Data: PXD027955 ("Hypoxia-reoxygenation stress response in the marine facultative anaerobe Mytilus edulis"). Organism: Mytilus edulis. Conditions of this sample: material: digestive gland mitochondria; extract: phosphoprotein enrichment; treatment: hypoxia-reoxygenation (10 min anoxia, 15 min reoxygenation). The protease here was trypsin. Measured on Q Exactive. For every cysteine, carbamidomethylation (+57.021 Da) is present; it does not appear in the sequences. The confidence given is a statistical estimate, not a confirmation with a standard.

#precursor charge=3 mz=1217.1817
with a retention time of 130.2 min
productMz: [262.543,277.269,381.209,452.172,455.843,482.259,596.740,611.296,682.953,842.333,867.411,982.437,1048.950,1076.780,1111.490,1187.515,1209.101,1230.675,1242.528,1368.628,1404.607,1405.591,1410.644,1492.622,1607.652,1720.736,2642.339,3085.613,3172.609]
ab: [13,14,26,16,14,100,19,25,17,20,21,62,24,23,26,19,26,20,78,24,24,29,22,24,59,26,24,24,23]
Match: NLDTPSSSESAESISCYTIDSYMEDQQETFSK
Conf.: 90%
Modifications: only the fixed ones | Formula: C151H229N37O64S2 | Precursor error: -0.3 ppm | Explained intensity: 57% | Backbone bonds with an ion: 11 of 31 | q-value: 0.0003 | Stretches of unproven order: N1-T18, F30-K32
Fragment matches:
| m/z | ion |
|---|---|
| 381.209 | y3 |
| 482.259 | y4 |
| 611.296 | y5 |
| 867.411 | y7 |
| 982.437 | y8 |
| 1111.490 | y9 |
| 1242.528 | y10 |
| 1405.591 | y11 |
| 1492.622 | y12 |
| 1607.652 | y13 |
| 1720.736 | y14 |